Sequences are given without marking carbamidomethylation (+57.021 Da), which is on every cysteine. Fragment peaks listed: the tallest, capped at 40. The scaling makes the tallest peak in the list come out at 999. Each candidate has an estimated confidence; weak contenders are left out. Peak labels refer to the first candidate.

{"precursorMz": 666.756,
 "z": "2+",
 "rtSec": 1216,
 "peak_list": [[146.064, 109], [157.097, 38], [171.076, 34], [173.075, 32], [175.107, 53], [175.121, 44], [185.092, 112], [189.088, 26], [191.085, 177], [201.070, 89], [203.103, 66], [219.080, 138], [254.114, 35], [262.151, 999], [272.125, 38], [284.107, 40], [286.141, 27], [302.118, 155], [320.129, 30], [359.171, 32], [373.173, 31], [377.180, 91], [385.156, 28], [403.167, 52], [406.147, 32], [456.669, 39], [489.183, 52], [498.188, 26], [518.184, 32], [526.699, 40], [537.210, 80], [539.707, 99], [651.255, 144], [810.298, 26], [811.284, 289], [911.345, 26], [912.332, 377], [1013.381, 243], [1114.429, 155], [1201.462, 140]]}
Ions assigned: 175.12 = y_1 +R, 262.15 = y_2 +S, 377.18 = y_3 +N[Deamidated], 537.21 = y_4 +C, 651.26 = y_5 +N, 811.28 = y_6 +C, 406.15 = y_6^2, 912.33 = y_7 +T, 456.67 = y_7^2, 1013.38 = y_8 +T, 1114.43 = y_9 +T, 1201.46 = y_10 +S, 219.08 = b_2 +MS, 320.13 = b_3 +T, 359.17 = y_3-H2O, 498.19 = y_8-H2O^2, 201.07 = b_2-H2O, 302.12 = b_3-H2O, 403.17 = b_4-H2O, 191.09 = a_2, 171.08 = int. ST-H2O, 175.11 = int. TT-CO, 185.09 = int. TT-H2O, 189.09 = int. ST, 203.10 = int. TT
Likeliest peptide: MSTTTCNCN[Deamidated]SR
Assignment confidence: near certain
Runners-up: none close
PTMs: deamidation on N9; Monoisotopic mass: 1331.4904 Da; Bond coverage: 10 of 10; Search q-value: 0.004; Observed mass: 1331.497 Da; Order not fixed by the main ion series: none

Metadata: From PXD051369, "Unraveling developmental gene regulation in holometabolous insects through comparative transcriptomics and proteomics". Origin (species): Bombyx mori. Conditions of this sample: material: whole animal; time: pupa, day 3 post-pupation; stage: pupa. The protein sample was treated with trypsin for digestion. The instrument was Orbitrap Exploris 480, and the fragmentation method was HCD.